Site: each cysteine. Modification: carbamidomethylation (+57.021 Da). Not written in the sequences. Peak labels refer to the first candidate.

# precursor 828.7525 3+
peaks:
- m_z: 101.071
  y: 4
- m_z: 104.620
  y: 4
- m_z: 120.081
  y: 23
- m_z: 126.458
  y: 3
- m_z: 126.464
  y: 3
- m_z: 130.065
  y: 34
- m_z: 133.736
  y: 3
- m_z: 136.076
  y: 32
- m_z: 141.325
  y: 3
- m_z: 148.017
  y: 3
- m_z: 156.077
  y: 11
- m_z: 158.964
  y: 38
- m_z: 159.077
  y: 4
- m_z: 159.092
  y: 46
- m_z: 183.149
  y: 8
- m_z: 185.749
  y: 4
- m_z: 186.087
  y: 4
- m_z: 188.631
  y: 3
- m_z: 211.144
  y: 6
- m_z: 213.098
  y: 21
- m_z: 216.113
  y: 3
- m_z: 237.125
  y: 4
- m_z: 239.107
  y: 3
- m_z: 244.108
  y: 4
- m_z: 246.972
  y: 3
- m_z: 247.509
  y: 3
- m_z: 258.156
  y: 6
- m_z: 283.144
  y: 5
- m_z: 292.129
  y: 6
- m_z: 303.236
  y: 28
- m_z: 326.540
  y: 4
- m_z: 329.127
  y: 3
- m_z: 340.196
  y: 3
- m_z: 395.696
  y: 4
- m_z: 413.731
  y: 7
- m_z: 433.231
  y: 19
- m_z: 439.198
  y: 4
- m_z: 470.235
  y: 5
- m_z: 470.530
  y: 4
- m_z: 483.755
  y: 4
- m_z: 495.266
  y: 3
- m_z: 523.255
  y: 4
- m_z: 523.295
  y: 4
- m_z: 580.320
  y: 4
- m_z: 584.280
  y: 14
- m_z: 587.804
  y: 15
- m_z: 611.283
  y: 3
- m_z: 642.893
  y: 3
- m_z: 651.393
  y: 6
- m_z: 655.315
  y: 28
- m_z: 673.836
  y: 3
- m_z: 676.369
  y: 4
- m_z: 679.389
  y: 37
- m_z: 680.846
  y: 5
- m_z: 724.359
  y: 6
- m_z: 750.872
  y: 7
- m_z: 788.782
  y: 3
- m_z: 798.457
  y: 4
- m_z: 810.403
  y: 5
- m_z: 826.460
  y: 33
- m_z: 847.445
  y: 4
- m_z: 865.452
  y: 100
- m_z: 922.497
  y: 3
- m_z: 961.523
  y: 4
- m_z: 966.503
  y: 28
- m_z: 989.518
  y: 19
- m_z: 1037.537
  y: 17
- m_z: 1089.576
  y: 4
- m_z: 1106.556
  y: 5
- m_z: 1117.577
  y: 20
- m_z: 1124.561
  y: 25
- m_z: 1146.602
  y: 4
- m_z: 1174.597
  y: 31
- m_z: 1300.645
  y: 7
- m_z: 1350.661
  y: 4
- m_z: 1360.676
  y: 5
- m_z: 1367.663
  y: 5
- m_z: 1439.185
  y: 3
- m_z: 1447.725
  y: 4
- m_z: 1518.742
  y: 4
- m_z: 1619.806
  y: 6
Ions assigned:
y(1): 156.077
y(2): 213.098
y(5): 470.235
y(6): 584.280
y(7): 655.315
y(9): 865.452
y(9)++: 433.231
y(10): 966.503
y(10)++: 483.755
y(11): 1037.537
y(12): 1124.561
y(14): 1367.663
b(2): 258.156
b(5): 523.295
b(6): 580.320
b(7): 679.389
b(7)++: 340.196
b(8): 826.460
b(8)++: 413.731
b(9): 989.518
b(9)++: 495.266
b(10): 1117.577
b(11): 1174.597
b(11)++: 587.804
b(12): 1360.676
b(12)++: 680.846
b(13): 1447.725
b(13)++: 724.359
b(14): 1518.742
b(15): 1619.806
b(15)++: 810.403
y(9)-H2O: 847.445
y(12)-H2O: 1106.556
b(14)-H2O++: 750.872
a(7): 651.393
a(8): 798.457
a(9): 961.523
a(10): 1089.576
a(11): 1146.602
int SA: 159.077
int PI-CO: 183.149
int QG: 186.087
int PI: 211.144
int GW-CO: 216.113
int GW: 244.108
int YQ: 292.129
int FYQ: 439.198
imm Q: 101.071
imm F: 120.081
imm Y: 136.076
imm W: 159.092
ID: RTPPAGVFYQGWSATPIANGSLGH, 99%
Bonds covered: 17 of 23
Observed mass: 2483.236 Da

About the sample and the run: Proteolytic enzyme: trypsin. The mass spectrometer was Q Exactive HF.